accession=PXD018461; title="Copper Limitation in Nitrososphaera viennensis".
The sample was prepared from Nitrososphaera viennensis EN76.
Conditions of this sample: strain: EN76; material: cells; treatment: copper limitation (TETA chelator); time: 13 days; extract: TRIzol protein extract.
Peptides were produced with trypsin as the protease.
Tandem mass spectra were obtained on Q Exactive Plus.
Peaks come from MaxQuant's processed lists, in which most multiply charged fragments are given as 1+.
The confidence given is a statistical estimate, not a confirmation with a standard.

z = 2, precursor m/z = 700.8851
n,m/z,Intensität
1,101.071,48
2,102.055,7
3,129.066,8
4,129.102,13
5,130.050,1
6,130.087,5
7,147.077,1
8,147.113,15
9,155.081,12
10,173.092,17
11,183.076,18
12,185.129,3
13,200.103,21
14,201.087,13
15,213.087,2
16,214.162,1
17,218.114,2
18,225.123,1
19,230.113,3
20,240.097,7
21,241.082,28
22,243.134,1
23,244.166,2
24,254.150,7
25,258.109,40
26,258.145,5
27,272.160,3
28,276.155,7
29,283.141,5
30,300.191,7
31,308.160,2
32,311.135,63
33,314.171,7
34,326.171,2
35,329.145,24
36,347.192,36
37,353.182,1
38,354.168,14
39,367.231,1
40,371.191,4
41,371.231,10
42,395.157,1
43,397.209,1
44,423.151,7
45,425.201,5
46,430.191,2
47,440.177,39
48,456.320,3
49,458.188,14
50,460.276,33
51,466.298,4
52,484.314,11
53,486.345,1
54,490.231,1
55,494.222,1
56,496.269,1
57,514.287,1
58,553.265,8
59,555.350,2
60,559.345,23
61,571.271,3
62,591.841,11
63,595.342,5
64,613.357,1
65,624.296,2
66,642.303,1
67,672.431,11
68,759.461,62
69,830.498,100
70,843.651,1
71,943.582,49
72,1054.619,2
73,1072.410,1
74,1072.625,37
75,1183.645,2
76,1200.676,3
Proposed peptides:
1. EAQELASIVIAEK 99%
Molecular formula: C61H105N15O22
Monoisotopic mass: 1399.7559 Da
Precursor error: -0.2 ppm
Share of listed intensity explained: 86%
Backbone bonds with an ion: 11 of 12
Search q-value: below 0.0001
Protein match: 2-hydroxyacid dehydrogenase (NVIE_016370, A0A060HH33)
Organism: Nitrososphaera viennensis
Observed mass: 1399.756 Da
Order not shown by the fragments: E1-A2
Marked peaks: immonium Q 101.071; a1 102.055; y1-H2O 129.102; y1-NH3 130.087; y1 147.113; a2 173.092; b2-H2O 183.076; int. LA 185.129; int. AQ 200.103; b2 201.087; int. EL-H2O 225.123; int. QE-CO 230.113; int. QE-H2O 240.097; int. EL 243.134; int. LAS-H2O 254.150; int. QE 258.109; y2-H2O 258.145; int. LAS 272.160; y2 276.155; int. SIV 300.191; b3-H2O 311.135; int. ELA 314.171; b3 329.145; y3 347.192; int. QEL-H2O 353.182; int. QEL 371.191; y7-H2O++ 371.231; a4 430.191; b4-H2O 440.177; b4 458.188; y4 460.276; b5-H2O 553.265; y5 559.345; b5 571.271; y11-H2O++ 591.841; b6-H2O 624.296; b6 642.303; y6 672.431; y7 759.461; y8 830.498; y9 943.582; y10-H2O 1054.619; y10 1072.625; y11 1200.676